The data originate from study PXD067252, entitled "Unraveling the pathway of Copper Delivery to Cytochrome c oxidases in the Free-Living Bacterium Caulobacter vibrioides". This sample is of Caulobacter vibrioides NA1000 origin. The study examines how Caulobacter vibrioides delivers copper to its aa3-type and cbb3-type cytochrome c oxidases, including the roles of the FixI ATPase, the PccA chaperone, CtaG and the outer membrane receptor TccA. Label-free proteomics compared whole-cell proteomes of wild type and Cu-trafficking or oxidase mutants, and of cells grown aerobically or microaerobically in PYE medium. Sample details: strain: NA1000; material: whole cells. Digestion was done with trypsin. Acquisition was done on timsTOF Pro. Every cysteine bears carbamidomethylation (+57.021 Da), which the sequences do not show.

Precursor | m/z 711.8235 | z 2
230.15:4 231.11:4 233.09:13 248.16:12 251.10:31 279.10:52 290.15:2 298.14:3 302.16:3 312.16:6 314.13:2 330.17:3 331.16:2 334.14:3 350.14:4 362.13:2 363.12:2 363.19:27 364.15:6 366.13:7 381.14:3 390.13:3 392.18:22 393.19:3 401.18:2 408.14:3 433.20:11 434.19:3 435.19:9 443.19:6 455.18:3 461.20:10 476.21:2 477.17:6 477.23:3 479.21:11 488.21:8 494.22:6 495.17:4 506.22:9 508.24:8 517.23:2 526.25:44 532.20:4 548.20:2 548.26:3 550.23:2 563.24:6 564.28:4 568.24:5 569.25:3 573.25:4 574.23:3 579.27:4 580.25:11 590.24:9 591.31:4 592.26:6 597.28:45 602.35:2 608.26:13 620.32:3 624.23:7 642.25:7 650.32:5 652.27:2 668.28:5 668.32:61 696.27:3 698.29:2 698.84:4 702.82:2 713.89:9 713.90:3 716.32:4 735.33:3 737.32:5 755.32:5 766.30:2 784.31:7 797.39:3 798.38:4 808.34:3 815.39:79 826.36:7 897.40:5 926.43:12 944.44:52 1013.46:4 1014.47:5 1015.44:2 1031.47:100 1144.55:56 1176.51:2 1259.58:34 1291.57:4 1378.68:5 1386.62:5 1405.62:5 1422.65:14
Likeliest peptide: YDLSEFAAYDTK
Est. probability: 0.99
PTMs: none
Calculated mass: 1421.6351 Da
Backbone bonds with an ion: 10 of 11
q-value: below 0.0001
Protein match: Outer membrane protein assembly factor BamA (bamA, A0A0H3C9L0)
Position in protein: 509-520
Organism: Caulobacter vibrioides
Precursor neutral mass: 1421.632 Da
Fragment matches: {"230.15": "y2-H2O", "248.16": "y2", "251.10": "a2", "279.10": "b2", "290.15": "int. FAA", "350.14": "int. AYD", "363.19": "y3", "392.18": "b3", "435.19": "int. SEFA", "461.20": "b4-H2O", "477.23": "int. LSEF", "479.21": "b4", "508.24": "y4-H2O", "526.25": "y4", "579.27": "y5-H2O", "580.25": "y5-NH3", "590.24": "b5-H2O", "597.28": "y5", "608.26": "b5", "650.32": "y6-H2O", "668.32": "y6", "702.82": "precursor-H2O 2+", "737.32": "b6-H2O", "755.32": "b6", "797.39": "y7-H2O", "808.34": "b7-H2O", "815.39": "y7", "826.36": "b7", "897.40": "b8", "926.43": "y8-H2O", "944.44": "y8", "1013.46": "y9-H2O", "1031.47": "y9", "1144.55": "y10", "1259.58": "y11"}